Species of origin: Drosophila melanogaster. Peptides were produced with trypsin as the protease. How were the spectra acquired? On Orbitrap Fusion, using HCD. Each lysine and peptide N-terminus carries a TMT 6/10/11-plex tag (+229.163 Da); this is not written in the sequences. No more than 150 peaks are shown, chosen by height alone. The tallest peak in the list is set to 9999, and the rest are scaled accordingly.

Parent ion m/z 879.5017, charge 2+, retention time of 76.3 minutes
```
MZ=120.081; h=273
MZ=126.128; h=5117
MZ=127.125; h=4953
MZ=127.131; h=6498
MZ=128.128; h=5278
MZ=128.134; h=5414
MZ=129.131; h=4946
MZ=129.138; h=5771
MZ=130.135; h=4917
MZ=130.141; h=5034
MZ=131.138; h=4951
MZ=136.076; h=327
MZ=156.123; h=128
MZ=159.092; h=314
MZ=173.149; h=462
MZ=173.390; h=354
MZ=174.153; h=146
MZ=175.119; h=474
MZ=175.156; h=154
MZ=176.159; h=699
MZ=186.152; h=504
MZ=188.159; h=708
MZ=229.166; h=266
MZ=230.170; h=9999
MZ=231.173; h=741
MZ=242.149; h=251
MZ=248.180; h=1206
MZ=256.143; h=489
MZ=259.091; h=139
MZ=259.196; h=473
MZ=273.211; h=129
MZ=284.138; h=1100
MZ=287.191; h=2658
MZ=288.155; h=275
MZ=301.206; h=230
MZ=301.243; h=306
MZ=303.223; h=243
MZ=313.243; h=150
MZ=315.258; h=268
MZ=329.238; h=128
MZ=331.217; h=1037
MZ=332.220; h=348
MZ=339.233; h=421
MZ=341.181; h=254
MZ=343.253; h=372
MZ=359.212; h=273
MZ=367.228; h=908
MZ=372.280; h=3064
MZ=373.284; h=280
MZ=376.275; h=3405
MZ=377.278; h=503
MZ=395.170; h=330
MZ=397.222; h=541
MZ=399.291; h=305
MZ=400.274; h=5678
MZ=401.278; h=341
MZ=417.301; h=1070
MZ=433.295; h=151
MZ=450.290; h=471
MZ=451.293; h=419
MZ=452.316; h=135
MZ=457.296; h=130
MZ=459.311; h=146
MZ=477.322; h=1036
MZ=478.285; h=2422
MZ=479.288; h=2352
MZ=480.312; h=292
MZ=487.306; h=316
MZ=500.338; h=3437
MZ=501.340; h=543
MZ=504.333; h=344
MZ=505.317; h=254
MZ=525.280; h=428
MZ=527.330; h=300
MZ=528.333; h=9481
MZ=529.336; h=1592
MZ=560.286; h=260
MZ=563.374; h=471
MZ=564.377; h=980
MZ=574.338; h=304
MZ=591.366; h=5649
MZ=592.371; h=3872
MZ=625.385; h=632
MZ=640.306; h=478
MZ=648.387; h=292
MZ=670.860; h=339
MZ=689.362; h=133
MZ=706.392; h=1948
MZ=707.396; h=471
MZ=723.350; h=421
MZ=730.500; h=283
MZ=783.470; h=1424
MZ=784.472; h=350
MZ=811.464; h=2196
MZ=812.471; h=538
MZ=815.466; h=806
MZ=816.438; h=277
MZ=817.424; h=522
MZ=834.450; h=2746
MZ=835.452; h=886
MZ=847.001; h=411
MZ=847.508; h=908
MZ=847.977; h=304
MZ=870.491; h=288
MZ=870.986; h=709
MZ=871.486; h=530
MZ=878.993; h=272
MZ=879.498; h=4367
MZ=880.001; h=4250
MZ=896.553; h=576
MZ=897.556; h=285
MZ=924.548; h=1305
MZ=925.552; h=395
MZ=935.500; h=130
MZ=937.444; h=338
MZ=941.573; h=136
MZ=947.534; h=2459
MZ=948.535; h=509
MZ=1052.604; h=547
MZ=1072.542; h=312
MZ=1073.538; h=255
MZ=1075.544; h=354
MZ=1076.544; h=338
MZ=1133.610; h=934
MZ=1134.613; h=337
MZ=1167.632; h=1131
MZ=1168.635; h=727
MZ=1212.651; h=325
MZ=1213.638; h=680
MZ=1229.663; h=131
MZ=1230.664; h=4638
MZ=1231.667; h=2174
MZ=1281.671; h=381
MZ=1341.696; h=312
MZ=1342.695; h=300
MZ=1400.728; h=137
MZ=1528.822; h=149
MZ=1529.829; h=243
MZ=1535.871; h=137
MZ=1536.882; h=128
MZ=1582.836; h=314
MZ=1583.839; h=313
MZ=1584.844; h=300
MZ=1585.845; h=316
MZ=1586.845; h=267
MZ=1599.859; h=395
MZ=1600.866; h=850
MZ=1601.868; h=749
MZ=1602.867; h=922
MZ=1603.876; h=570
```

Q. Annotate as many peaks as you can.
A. y1 +K 376.275 | y2 +T 477.322 | y3 +N 591.366 | y4 +D 706.392 | y5 +Q 834.450 | y6 +L 947.534 | y7 +W 1133.610 | y8 +P 1230.664 | b1 +G 287.191 | b2 +L 400.274 | b3 +Q 528.333 | b4 +P 625.385 | b5 +W 811.464 | b6 +L 924.548 | b7 +Q 1052.604 | b8 +D 1167.632 | b9 +N 1281.671 | y2-18 459.311 | y3-17 574.338 | y4-17 689.362 | y5-18 816.438 | y5-17 817.424 | y8-18 1212.651 | y8-17 1213.638 | y9-17 1341.696 | y9-18^2 670.860 | a1 259.196 | a2 372.280 | a3 500.338 | a5 783.470 | a6 896.553 | precursor-18^2 870.491 | precursor-17^2 870.986 | precursor^2 879.498 | int LQ 242.149 | int PW-28 256.143 | int PW 284.138 | int PWL 397.222 | int LQPW 525.280 | int PWLQD 640.306 | imm. W 159.092 | whole tag 230.170 | tag reporter 126.128 | tag reporter 127.125 | tag reporter 127.131 | tag reporter 128.128 | tag reporter 128.134 | tag reporter 129.131 | tag reporter 129.138 | tag reporter 130.135 | tag reporter 130.141 | tag reporter 131.138 | whole tag iso1 231.173 | a2 iso1 373.284 | y1 iso1 377.278 | b2 iso1 401.278 | a3 iso1 501.340 | b3 iso1 529.336 | y3 iso1 592.371 | y4 iso1 707.396 | a5 iso1 784.472 | b5 iso1 812.471 | y5 iso1 835.452 | precursor-17^2 iso1 871.486 | precursor^2 iso1 880.001 | a6 iso1 897.556 | b6 iso1 925.552 | y6 iso1 948.535 | y7 iso1 1134.613 | b8 iso1 1168.635 | y8 iso1 1231.667 | y9-17 iso1 1342.695

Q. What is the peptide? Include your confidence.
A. GLQPWLQDNTK (almost certain, 99%)

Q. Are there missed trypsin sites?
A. It has none.